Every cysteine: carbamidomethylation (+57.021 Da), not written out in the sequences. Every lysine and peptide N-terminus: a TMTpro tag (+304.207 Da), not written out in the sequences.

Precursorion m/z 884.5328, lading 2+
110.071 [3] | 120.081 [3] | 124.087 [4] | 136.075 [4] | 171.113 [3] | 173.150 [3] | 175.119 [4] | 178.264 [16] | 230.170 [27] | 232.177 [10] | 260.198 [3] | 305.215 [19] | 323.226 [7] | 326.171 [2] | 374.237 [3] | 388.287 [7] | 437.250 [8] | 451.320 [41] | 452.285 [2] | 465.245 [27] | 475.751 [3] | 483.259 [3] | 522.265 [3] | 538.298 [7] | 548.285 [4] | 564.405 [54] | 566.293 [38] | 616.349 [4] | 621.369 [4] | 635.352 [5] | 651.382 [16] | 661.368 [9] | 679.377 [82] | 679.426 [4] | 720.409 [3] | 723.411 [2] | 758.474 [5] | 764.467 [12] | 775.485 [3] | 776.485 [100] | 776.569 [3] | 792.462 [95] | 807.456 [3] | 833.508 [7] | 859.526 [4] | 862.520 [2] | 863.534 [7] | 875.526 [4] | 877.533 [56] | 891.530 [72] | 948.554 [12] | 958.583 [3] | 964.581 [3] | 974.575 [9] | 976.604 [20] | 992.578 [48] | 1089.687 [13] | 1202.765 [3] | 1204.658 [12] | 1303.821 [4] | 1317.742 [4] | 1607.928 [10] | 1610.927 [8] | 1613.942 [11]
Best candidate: CTLLVTPDLK
Posterior probability: 0.99
Elemental formula: C67[13C]14H140N14[15N]4O22S; Mass error: +2.8 ppm; Share of listed intensity explained: 81%; Order taken from the database: none
Fragment assignments:
* 451.320 = y1
* 564.405 = y2
* 679.426 = y3
* 776.485 = y4
* 877.533 = y5
* 976.604 = y6
* 1089.687 = y7
* 1202.765 = y8
* 1303.821 = y9
* 465.245 = b1
* 566.293 = b2
* 679.377 = b3
* 792.462 = b4
* 891.530 = b5
* 992.578 = b6
* 1204.658 = b8
* 1317.742 = b9
* 758.474 = y4-18
* 859.526 = y5-18
* 958.583 = y6-18
* 548.285 = b2-18
* 661.368 = b3-18
* 974.575 = b6-18
* 437.250 = a1
* 538.298 = a2
* 651.382 = a3
* 764.467 = a4
* 863.534 = a5
* 964.581 = a6
* 875.526 = precursor-18(2+)
* 326.171 = internal-PDL
* 305.215 = whole tag

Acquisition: The sample material stems from Mus musculus. The sample: material: heart. The digest was prepared with trypsin. MS instrument: Orbitrap Fusion Lumos | fragmentation: HCD.